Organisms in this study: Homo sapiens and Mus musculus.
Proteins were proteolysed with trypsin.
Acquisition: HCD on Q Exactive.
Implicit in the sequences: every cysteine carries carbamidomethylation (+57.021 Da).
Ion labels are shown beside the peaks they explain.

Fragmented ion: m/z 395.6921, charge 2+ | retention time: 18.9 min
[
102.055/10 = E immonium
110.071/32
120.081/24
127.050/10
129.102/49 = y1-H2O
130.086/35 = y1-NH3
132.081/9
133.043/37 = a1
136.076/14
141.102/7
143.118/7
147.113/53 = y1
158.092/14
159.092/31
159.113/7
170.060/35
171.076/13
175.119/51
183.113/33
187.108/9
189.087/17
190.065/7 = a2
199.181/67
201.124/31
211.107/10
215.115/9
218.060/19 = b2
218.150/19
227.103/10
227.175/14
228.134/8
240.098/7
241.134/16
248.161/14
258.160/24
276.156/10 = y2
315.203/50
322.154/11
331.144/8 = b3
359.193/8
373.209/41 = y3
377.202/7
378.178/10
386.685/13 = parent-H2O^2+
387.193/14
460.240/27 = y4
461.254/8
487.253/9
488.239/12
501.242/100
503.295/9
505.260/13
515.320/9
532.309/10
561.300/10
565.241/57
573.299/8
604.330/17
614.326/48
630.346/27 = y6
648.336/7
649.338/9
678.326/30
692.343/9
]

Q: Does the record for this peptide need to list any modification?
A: No.

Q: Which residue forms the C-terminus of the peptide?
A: Lysine, K.

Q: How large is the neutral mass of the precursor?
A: The m/z less the proton mass (1.00728), all multiplied by 2, is 789.370 Da.

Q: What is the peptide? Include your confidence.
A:
1. CGLSPEK (99%)